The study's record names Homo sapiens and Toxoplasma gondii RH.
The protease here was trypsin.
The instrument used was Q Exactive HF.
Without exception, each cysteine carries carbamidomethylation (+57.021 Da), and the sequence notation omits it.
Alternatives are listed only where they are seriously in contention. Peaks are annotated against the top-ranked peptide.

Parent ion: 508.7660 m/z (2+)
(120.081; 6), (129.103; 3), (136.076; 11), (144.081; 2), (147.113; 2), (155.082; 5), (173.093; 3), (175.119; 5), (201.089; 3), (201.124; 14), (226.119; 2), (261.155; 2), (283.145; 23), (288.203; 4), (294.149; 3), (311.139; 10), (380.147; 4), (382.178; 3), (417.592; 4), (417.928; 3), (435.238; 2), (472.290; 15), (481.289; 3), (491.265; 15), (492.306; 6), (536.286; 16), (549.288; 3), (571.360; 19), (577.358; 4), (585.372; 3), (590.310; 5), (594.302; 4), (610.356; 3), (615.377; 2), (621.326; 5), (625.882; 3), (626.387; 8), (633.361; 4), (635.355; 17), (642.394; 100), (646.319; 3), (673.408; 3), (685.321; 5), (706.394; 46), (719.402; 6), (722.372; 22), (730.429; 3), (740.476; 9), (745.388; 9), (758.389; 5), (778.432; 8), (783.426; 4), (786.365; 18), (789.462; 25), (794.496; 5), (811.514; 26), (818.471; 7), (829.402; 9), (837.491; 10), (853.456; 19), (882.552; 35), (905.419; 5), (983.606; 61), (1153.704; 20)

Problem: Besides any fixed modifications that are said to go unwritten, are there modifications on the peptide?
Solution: Yes, it is modified: oxidation on M7.

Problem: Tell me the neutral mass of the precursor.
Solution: It is 1015.517 Da, since (m/z − 1.00728) × 2 gives that value.

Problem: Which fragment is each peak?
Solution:
175.119 → y1
435.238 → y3
536.286 → y4
635.355 → y5
706.394 → y6
853.456 → y7
311.139 → b2
382.178 → b3
472.290 → y4-CH4SO
571.360 → y5-CH4SO
642.394 → y6-CH4SO
789.462 → y7-CH4SO
283.145 → a2
120.081 → F immonium
136.076 → Y immonium

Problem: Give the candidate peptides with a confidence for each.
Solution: YFAVTLM[+15.9949]R
Match confidence: high, 99%

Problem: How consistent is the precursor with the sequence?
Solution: By calculation the m/z is 508.7653, which means an error of +1.3 ppm.

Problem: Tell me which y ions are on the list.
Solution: y1, y3, y4, y5, y6 and y7.

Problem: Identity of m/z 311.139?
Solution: m/z 311.139: b2, the first 2 residues (YF), charge 1+.

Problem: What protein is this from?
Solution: Proteasome subunit beta (BN1205_080090, V4YZ75, Toxoplasma gondii), residues 184 to 191.